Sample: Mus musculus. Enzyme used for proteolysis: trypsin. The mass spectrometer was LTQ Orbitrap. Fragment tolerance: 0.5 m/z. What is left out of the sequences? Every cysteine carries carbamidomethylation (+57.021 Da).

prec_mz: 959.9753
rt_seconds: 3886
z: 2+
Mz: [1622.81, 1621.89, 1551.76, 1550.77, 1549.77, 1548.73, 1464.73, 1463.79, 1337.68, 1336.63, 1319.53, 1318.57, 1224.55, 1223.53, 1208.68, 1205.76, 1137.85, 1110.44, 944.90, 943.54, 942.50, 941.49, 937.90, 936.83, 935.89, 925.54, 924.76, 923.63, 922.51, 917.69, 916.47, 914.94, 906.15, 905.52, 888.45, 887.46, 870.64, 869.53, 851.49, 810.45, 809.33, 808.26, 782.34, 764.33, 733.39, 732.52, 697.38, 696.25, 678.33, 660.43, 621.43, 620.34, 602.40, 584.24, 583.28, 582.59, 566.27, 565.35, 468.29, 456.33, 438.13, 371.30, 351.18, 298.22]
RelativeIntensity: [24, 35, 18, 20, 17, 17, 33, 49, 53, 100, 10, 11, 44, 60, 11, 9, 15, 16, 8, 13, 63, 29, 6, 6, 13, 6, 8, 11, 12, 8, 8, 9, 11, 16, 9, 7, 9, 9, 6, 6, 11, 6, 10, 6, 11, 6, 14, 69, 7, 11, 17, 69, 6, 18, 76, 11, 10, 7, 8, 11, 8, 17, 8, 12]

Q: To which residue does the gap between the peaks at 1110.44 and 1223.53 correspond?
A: The step is 113.09; leucine or isoleucine (L/I) has residue mass 113.08 and matches it.

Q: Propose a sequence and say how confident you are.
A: HCASPSAASQLILPDSMK(+6)
Reliability: 0.99

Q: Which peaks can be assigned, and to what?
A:
mz,ion
298.22,b2
351.18,b3-H2O
371.30,y3
438.13,b4-H2O
456.33,b4
468.29,y4-H2O
565.35,y5-H2O
566.27,y5-NH3
583.28,y5
584.24,y5 iso1
678.33,y6-H2O
696.25,y6
697.38,y6 iso1
732.52,y14++
764.33,b8-H2O
782.34,b8
809.33,y7 or b16-H2O++
851.49,b9-H2O
905.52,y8-NH3
922.51,y8
1110.44,b11
1208.68,y11
1223.53,b12
1224.55,b12 iso1
1318.57,b13-H2O
1319.53,b13-H2O iso1
1336.63,b13
1337.68,b13 iso1
1463.79,y14
1464.73,y14 iso1
1548.73,b15
1549.77,b15 iso1
1550.77,y15
1551.76,y15 iso1
1621.89,y16
1622.81,y16 iso1

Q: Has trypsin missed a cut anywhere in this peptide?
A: No.